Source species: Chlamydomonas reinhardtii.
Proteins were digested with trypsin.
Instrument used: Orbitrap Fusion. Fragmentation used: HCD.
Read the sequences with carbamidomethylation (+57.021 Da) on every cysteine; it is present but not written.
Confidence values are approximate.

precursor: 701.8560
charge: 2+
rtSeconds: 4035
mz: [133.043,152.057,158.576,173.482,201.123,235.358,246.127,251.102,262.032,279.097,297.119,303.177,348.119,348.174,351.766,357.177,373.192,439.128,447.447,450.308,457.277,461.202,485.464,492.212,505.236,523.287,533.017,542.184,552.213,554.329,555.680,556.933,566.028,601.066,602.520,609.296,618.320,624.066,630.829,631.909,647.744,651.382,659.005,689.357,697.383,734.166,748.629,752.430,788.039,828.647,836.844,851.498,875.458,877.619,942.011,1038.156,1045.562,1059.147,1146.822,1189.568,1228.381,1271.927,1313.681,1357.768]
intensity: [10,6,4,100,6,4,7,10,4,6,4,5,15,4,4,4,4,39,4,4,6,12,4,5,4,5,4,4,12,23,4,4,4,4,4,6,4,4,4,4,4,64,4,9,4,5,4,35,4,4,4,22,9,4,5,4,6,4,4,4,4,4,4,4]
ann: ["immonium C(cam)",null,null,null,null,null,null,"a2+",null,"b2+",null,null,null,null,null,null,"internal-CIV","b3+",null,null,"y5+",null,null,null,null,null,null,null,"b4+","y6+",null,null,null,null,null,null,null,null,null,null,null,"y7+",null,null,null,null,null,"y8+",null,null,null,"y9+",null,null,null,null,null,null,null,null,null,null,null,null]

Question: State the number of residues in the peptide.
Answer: Its length is 13 residues.

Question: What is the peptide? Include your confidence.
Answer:
  DYCIVTPPPGGVK (confidence 99%)

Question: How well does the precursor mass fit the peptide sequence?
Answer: Theory gives m/z 701.8554; the error is then +0.9 ppm.

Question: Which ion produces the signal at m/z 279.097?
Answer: The annotation at m/z 279.097 is b2+, which stands for the first 2 residues (DY), charge 1+.